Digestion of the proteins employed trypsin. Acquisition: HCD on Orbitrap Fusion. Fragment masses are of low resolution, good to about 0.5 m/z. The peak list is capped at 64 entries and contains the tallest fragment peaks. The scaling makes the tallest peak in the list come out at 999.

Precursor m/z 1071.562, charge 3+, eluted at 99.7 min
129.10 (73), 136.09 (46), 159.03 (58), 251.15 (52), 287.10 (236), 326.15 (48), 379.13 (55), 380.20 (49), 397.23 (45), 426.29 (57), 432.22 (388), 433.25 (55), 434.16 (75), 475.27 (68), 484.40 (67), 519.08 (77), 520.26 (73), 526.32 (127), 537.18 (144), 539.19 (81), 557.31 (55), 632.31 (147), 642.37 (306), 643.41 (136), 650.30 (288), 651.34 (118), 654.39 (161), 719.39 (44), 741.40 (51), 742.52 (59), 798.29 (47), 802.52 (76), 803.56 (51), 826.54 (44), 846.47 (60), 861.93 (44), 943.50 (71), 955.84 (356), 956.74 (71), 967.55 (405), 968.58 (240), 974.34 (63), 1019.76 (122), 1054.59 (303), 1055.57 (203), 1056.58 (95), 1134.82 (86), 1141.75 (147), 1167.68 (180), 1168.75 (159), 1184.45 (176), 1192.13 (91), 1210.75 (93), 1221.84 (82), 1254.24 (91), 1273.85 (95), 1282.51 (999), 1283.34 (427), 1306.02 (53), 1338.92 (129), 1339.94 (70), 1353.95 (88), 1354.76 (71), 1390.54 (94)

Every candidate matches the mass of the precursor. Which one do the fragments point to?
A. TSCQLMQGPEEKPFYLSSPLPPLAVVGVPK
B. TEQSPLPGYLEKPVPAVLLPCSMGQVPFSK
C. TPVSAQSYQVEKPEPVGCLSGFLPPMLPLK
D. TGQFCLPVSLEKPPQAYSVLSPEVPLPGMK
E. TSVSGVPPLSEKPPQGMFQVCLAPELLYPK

Candidate D. b and y ions matched in the spectrum: 3 for A, 1 for B, 2 for C, 21 for D and 7 for E.

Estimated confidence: confident
Interpreted peaks: 129.10 (y1-H2O), 136.09 (imm(Y)), 159.03 (b2), 287.10 (b3), 432.22 (y4), 433.25 (y4+i), 434.16 (b4), 484.40 (y9(2+)), 537.18 (b5), 632.31 (b6-H2O), 642.37 (y6), 643.41 (y6+i), 650.30 (b6), 651.34 (b6+i), 719.39 (a7), 741.40 (y7), 846.47 (b8), 955.84 (y18(2+)), 967.55 (y9), 968.58 (y9+i), 1019.76 (y19(2+)), 1054.59 (y10), 1055.57 (y10+i), 1167.68 (y11), 1168.75 (y11+i), 1184.45 (y22(2+)), 1282.51 (y24(2+)), 1338.92 (y25(2+)), 1353.95 (y13), 1354.76 (y13+i), 1390.54 (y26(2+))